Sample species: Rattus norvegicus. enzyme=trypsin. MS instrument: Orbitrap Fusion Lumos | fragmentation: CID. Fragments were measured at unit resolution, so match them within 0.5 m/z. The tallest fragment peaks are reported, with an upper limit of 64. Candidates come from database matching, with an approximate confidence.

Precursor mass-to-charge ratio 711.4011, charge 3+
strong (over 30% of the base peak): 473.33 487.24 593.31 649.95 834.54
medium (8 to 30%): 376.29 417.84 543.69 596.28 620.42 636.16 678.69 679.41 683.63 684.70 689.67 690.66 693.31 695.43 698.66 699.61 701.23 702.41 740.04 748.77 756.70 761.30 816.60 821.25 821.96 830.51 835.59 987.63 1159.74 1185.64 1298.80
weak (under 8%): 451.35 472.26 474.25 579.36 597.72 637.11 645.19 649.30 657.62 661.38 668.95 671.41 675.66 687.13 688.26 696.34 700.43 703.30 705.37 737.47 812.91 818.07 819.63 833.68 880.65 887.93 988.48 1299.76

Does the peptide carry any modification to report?
Yes; a TMT 6/10/11-plex tag on the N-terminus, carbamidomethylation on C5 and a TMT 6/10/11-plex tag on K14.

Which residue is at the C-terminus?
K, that is, lysine.

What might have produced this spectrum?
[TMT6plex]-QSRPC[Carbamidomethyl]DIVIPTYPK[TMT6plex]
Conf.: confident

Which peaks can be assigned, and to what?
y1 (376.29), y2 (473.33), y4 (737.47), y5 (834.54), y5++ (417.84), y8 (1159.74), y13++ (887.93), b6++ (487.24), b7++ (543.69), b8 (1185.64), b8++ (593.31), b9 (1298.80), b9++ (649.95), b10++ (698.66), b11++ (748.77), b11-H2O++ (740.04), b12++ or a5 (830.51), y2 M+1 (474.25), y5 M+1 (835.59), b9 M+1 (1299.76)

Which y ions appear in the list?
y1, y2, y4, y5, y8 and y13.

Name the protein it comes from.
Sulfotransferase 1B1 (Sult1b1, P52847), residues 35 to 48.